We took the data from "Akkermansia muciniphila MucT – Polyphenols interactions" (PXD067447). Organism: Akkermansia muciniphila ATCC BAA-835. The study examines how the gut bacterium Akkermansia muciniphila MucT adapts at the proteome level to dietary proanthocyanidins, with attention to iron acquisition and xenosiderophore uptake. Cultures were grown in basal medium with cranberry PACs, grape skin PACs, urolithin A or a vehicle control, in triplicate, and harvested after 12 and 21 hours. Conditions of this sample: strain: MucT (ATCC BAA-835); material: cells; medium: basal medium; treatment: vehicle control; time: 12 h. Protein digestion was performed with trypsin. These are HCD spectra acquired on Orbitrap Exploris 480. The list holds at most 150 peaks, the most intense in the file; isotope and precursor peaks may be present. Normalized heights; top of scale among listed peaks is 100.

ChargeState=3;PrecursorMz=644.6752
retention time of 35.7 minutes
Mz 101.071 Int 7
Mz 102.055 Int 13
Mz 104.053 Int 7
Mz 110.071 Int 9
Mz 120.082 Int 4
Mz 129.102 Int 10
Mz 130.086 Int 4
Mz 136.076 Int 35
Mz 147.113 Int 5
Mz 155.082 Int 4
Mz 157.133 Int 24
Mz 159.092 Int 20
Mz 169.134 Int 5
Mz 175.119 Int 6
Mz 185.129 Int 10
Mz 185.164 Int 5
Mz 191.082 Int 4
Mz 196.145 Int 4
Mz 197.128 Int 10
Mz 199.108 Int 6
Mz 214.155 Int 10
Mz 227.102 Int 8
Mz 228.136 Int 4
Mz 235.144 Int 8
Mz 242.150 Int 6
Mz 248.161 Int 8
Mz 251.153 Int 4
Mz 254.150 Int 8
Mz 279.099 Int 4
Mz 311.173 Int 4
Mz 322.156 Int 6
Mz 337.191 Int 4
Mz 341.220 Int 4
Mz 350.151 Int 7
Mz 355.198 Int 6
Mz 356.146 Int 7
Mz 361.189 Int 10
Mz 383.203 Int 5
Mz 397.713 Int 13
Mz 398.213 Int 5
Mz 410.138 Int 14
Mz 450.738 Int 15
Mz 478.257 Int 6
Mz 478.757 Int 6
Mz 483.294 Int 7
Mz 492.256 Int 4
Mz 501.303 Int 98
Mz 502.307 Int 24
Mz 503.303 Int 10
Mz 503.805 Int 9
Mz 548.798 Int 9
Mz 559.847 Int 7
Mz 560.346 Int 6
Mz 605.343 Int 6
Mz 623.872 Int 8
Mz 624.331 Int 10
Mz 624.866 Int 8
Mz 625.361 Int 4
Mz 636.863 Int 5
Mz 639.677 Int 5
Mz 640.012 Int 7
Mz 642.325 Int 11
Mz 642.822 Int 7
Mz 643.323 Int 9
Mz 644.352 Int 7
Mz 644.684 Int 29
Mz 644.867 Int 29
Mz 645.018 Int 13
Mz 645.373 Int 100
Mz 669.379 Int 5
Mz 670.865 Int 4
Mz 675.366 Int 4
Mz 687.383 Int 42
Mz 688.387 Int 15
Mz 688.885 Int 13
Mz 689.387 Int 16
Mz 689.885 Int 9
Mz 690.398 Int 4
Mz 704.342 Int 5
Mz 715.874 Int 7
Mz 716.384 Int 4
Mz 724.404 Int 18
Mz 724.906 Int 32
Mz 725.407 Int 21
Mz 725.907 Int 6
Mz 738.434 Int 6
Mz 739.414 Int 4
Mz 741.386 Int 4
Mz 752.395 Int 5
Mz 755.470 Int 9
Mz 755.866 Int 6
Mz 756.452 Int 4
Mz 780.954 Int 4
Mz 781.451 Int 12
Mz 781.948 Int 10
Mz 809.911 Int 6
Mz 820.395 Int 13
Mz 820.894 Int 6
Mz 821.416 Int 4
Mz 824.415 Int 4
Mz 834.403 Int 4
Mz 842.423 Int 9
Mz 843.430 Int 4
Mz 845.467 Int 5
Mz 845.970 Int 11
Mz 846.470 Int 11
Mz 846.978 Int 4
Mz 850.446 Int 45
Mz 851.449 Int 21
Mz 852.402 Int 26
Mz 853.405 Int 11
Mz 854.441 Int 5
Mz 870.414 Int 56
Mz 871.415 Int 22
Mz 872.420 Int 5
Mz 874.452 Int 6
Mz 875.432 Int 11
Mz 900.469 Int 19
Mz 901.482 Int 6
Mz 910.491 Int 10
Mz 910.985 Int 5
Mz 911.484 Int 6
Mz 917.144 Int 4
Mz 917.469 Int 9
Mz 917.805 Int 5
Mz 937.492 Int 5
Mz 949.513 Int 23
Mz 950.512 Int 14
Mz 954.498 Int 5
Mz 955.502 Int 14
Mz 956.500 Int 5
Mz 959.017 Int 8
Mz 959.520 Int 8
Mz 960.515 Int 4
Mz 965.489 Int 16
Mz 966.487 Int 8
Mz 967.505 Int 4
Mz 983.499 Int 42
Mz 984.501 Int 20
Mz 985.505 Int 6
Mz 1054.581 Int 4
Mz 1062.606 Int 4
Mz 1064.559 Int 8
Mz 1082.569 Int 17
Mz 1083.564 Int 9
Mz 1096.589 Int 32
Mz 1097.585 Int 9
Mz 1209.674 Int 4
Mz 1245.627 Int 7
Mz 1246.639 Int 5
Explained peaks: y5 501.303, b8 870.414, y7 850.446, y6 687.383, b9 983.499, imm Y 136.076, b8-H2O 852.402, y5+i 502.307, y8 949.513, b8+i 871.415, y7+i 851.449, imm W 159.092, b9+i 984.501, b10 1082.569, b9-H2O 965.489, y6+i 688.387, y8+i 950.512, a9 955.502, a1 102.055, b8-H2O+i 853.405, b6 642.325, y1-H2O 129.102, b7-H2O^2 361.189, a8 842.423, b10+i 1083.564, b6+i 643.323, y2 248.161, b9-H2O+i 966.487, internal-EP 227.102, internal-PGV 254.150, b10-H2O 1064.559, y5-H2O 483.294, imm M 104.053, b11 1245.627, internal-YW 350.151, y5-H2O^2 242.150, b9+2i 985.505, internal-YW-CO 322.156, internal-PGVT 355.198, internal-EP-CO 199.108, internal-REP 383.203, b8+2i 872.420, y1 147.113, a9+i 956.500, b11+i 1246.639, y6-H2O 669.379, y1-NH3 130.086, a8+i 843.430, internal-PG 155.082, y5^2 251.153, y9 1062.606, b9^2 492.256, internal-GGI 228.136
Call: EGGIREPMIVYWPGVTK
Posterior probability: 99%
Other contenders: none close
PTMs: none
Molecular formula: C89H138N22O24S
Precursor mass error: +3.2 ppm
Share of listed intensity explained: 46%
Bond coverage: 8 of 16
Source protein: Sulfatase (Amuc_1755, B2UML7)
Position in protein: 385-401
Measured neutral mass: 1931.004 Da
Order taken from the database: E1-E6, P7-M8, P13-V15